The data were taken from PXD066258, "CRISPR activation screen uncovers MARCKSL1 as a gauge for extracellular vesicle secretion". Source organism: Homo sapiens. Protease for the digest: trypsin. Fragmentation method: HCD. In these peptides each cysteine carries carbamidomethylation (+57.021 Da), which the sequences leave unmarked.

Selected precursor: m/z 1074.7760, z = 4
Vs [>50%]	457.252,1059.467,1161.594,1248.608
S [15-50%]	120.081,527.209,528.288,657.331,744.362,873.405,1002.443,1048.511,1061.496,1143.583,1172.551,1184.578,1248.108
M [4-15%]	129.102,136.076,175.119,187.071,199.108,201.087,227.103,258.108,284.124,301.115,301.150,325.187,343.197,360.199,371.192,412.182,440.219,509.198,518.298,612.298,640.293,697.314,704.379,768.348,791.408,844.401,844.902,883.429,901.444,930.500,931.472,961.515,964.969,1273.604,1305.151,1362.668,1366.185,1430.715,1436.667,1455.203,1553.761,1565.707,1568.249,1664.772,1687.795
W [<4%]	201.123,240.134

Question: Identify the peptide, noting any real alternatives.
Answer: EAGLSWKEFLPEGQDIGAFVAEQ(deam)KVEYTLGEESEAPGQR
Assignment confidence: good, 95%

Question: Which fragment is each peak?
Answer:
- 175.119: y1
- 360.199: y3
- 457.252: y4
- 528.288: y5
- 657.331: y6
- 744.362: y7
- 873.405: y8
- 1002.443: y9
- 1059.467: y10
- 1172.551: y11
- 1273.604: y12
- 1436.667: y13
- 1565.707: y14
- 1664.772: y15
- 1061.496: y19++
- 1184.578: y21++
- 1248.608: y23++
- 1305.151: y24++
- 1362.668: y25++
- 1455.203: y27++
- 1568.249: y29++
- 201.087: b2
- 258.108: b3
- 371.192: b4
- 901.444: b8
- 1048.511: b9
- 1161.594: b10
- 1687.795: b15
- 844.401: b15++
- 964.969: b18++
- 1366.185: b25++
- 1430.715: b26++
- 440.219: b5-H2O
- 883.429: b8-H2O
- 1143.583: b10-H2O
- 1553.761: b28-H2O++
- 343.197: a4
- 187.071: internal-EG
- 199.108: internal-PE-CO
- 201.123: internal-LS
- 227.103: internal-PE
- 284.124: internal-PEG
- 301.115: internal-GQD
- 412.182: internal-PEGQ
- 518.298: internal-KEFL
- 527.209: internal-PEGQD
- 640.293: internal-PEGQDI
- 120.081: immonium F
- 136.076: immonium Y
- 844.902: b15++ 13C

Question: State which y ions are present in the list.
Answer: y1, y3, y4, y5, y6, y7, y8, y9, y10, y11, y12, y13, y14, y15, y19, y21, y23, y24, y25, y27 and y29.